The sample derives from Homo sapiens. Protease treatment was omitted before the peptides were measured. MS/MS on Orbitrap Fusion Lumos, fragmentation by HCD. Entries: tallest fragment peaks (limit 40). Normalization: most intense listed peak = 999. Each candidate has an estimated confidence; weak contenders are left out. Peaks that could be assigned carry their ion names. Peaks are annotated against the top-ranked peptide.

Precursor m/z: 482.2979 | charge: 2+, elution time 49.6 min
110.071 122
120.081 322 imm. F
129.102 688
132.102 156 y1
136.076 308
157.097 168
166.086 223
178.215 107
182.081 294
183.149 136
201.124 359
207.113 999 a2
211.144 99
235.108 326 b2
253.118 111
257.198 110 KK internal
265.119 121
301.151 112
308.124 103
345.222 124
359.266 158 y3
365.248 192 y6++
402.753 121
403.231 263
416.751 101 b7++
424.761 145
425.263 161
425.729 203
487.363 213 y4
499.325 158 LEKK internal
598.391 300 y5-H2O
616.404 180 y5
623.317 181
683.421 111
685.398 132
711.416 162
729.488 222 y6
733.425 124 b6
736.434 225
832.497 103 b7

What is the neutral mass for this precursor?
Multiplying (m/z − 1.00728) by 2 gives a neutral mass of 962.581 Da.

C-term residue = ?
L/I = leucine or isoleucine.

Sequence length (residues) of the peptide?
The peptide has 8 residues.

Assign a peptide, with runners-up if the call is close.
SFLEKKVL
Probability: 99%

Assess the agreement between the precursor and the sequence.
With a calculated m/z of 482.2973, the error comes to +1.2 ppm.